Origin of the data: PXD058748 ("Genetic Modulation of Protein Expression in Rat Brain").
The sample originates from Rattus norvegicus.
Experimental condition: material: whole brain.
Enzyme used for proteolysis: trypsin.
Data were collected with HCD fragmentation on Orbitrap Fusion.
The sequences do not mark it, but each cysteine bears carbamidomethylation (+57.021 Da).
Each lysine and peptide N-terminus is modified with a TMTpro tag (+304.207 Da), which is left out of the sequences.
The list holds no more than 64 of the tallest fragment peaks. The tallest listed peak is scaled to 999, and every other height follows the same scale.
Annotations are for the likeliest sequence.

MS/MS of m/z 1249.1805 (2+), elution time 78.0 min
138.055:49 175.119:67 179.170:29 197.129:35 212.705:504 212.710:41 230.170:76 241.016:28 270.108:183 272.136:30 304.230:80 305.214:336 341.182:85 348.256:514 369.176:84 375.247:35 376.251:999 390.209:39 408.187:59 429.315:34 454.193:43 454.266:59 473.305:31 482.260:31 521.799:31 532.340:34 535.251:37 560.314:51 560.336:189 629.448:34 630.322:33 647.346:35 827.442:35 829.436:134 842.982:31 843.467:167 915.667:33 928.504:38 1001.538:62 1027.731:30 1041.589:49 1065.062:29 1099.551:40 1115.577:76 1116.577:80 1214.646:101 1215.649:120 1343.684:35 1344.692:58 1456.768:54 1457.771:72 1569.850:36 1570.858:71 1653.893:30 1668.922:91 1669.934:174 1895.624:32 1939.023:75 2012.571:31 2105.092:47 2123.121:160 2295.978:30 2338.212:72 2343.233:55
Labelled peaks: 175.119 y1 +R; 390.209 y3 +TN; 560.314 y5 +GL; 647.346 y6 +S; 843.467 y8 +PV; 1001.538 y10 +GT; 1115.577 y11 +N; 1214.646 y12 +V; 1343.684 y13 +E; 1456.768 y14 +L; 1569.850 y15 +L; 1668.922 y16 +V; 376.251 b1 +A; 473.305 b2 +P; 560.336 b3 +S; 829.436 b6 +PGD; 928.504 b7 +V; 1041.589 b8 +L; 272.136 y2-NH3; 630.322 y6-NH3; 2105.092 y21-NH3; 348.256 a1; 532.340 a3; 197.129 internal PV; 270.108 internal PGD; 341.182 internal PVSG; 369.176 internal PGDV; 454.193 internal PSPGD; 454.266 internal PVSGL; 482.260 internal PGDVL; 305.214 whole tag; 1116.577 y11 iso1; 1215.649 y12 iso1; 1457.771 y14 iso1; 1669.934 y16 iso1
Proposed sequence: APSPGDVLLEVNGTPVSGLTNR (99%)
PTMs: only the fixed ones
Elemental formula: C102[13C]7H182N28[15N]2O36
Precursor error: -1.8 ppm
Share of listed intensity explained: 69%
Cleavages seen: 15 of 21
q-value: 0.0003
Protein: Membrane-associated guanylate kinase, WW and PDZ domain-containing protein 3 (Magi3, Q9JK71)
Residues: 66-87
Organism: Rattus norvegicus
Order not shown by the fragments: P4-D6, G13-T14, P15-V16, G18-L19, T20-N21